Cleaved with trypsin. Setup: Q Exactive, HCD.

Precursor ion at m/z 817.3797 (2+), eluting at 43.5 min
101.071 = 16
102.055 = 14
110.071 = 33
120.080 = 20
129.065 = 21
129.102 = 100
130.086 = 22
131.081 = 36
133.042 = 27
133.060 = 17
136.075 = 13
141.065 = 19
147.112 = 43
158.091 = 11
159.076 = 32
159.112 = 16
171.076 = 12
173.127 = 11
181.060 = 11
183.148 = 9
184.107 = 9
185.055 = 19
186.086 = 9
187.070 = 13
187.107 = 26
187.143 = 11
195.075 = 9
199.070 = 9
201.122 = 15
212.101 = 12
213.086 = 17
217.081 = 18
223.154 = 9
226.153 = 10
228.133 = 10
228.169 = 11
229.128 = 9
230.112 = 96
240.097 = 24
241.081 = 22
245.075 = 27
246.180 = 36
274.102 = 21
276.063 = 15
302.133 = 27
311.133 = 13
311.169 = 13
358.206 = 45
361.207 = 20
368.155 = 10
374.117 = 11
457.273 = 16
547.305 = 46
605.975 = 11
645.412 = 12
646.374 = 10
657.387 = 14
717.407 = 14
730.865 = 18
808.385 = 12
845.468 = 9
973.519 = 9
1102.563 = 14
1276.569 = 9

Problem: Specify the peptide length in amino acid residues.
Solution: The peptide is 15 residues long.

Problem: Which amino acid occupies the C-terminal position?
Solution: K, that is, lysine.

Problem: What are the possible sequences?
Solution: SADEEEQQAVSVDVK
Posterior probability: 99%

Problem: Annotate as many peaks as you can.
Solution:
y1: 147.112
y2: 246.180
y3: 361.207
y5: 547.305
y6: 646.374
y7: 717.407
y8: 845.468
y9: 973.519
y10: 1102.563
b2: 159.076
b3: 274.102
y1-H2O: 129.102
y1-NH3: 130.086
y2-H2O: 228.169
b2-H2O: 141.065
a2: 131.081
int SVD: 302.133
int DEE: 374.117
immonium Q: 101.071
immonium E: 102.055

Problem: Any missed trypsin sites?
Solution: No missed sites.